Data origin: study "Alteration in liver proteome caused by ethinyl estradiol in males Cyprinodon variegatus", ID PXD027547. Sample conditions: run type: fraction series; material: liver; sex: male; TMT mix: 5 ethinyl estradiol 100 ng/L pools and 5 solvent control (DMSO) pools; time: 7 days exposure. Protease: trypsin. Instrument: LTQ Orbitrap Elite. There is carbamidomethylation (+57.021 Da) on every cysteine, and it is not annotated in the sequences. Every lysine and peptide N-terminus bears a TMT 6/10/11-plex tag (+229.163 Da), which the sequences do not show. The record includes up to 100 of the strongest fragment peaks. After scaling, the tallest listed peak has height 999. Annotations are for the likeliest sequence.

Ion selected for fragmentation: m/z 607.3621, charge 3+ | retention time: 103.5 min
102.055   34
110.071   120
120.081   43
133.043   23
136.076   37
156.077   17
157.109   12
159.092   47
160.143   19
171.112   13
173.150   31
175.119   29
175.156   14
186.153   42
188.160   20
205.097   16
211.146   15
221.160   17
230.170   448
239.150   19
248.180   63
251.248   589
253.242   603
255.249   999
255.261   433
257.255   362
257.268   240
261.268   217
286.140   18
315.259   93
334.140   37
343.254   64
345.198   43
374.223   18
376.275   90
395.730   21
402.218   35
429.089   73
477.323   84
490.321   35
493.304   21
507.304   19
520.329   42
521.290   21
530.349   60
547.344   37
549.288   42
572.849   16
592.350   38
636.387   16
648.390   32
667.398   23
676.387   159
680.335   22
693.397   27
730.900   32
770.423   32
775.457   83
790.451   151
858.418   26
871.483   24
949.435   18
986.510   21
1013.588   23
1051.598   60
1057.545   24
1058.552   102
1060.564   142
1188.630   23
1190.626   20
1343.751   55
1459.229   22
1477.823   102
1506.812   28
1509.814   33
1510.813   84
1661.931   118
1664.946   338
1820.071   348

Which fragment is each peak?
immonium E 102.055
immonium F 120.081
cleaved tag 230.170
a1 315.259
b1 343.254
y1 376.275
y5^2+ 395.730
y2 477.323
b2 490.321
b7-NH3^2+ 507.304
b3 547.344
y8^2+ 572.849
y3 592.350
a4 648.390
b4 676.387
y4 693.397
y11-NH3^2+ 730.900
b5 775.457
y5 790.451
b10 1343.751
y11 1477.823
parent 1820.071

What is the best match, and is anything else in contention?
IFGEVVRPTDTK (firm, 99%)

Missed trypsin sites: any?
Zero.

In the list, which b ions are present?
b1, b2, b3, b4, b5 and b10.

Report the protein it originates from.
Small ribosomal subunit protein mS33 (A0A3Q2CV81), residues 18 to 29.

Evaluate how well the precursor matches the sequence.
A theoretical m/z of 607.3609 puts the error at +1.9 ppm.